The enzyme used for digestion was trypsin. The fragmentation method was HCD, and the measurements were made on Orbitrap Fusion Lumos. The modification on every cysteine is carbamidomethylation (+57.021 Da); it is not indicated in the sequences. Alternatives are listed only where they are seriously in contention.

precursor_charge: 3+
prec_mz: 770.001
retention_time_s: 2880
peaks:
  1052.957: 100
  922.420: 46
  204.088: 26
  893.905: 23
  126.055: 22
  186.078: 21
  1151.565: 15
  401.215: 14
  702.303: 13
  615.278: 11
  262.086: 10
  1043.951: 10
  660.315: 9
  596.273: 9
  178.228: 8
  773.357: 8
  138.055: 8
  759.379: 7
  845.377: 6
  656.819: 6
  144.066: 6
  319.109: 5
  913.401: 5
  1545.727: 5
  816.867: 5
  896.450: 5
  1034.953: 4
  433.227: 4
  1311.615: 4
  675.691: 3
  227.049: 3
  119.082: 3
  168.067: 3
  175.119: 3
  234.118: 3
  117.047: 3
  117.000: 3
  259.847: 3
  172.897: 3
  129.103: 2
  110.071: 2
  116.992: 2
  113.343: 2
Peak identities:
m/z 110.071: immonium H
m/z 138.055: ox HexNAc fragment
m/z 144.066: ox HexNAc fragment
m/z 168.067: ox HexNAc-2H2O
m/z 175.119: y1
m/z 186.078: ox HexNAc-H2O
m/z 204.088: ox HexNAc
m/z 262.086: b2
m/z 319.109: b3
m/z 401.215: y3
m/z 596.273: y16^3+
m/z 615.278: y17^3+
m/z 660.315: y5
m/z 702.303: Y0^3+
m/z 759.379: y6
m/z 773.357: y13^2+
m/z 816.867: y14^2+
m/z 845.377: y15^2+
m/z 893.905: y16^2+
m/z 896.450: y7
m/z 913.401: y17-18^2+
m/z 922.420: y17^2+
m/z 1052.957: Y0^2+
m/z 1151.565: y10
Possible peptides:
1. TCGPGSFSCPGTHVCVPER plus O-linked sugar of composition HexNAc1 (+203.079 Da), site not determined, probable, 90%
Precursor neutral mass: 2306.981 Da